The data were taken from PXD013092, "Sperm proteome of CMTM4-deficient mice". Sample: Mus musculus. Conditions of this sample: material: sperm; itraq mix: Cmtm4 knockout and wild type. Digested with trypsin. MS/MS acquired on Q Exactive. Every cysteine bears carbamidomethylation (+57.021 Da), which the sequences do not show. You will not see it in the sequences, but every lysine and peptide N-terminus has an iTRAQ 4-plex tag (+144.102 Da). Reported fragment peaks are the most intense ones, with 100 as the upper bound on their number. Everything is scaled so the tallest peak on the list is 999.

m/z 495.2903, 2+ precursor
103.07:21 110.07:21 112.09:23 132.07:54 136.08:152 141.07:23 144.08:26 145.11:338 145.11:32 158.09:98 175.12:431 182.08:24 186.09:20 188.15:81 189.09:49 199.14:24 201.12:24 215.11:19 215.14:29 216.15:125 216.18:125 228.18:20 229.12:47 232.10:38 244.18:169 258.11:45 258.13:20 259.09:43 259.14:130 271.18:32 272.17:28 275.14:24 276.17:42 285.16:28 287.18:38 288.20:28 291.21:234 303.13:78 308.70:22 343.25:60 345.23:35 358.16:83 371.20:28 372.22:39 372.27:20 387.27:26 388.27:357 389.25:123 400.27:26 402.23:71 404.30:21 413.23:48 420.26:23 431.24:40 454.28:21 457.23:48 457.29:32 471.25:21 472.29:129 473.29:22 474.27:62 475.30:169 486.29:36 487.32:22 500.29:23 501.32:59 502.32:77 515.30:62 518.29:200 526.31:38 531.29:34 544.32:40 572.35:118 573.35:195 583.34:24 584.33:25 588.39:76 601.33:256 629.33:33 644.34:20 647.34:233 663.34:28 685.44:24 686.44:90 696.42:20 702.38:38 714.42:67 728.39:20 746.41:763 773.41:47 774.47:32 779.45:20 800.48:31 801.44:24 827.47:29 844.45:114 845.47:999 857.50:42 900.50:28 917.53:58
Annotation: 746.41 -> y6, 175.12 -> y1, 145.11 -> tag ion, 601.33 -> b4, 647.34 -> y5, 518.29 -> y4, 244.18 -> b1, 259.14 -> y2-NH3, 472.29 -> b3, 216.18 -> a1, 389.25 -> y3, 158.09 -> y1-NH3, 358.16 -> internal VEE, 714.42 -> b5, 343.25 -> b2, 276.17 -> y2, 372.22 -> y3-NH3, 486.29 -> p-H2O(2+), 629.33 -> y5-H2O, 112.09 -> immonium R-NH3, 454.28 -> b3-H2O, 471.25 -> internal VEEL, 728.39 -> y6-H2O
Shortlist:
1) VVEELTR: secure, 99%
Calculated monoisotopic mass: 988.5675 Da; Precursor error: -1.5 ppm; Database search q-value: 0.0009; Precursor neutral mass: 988.566 Da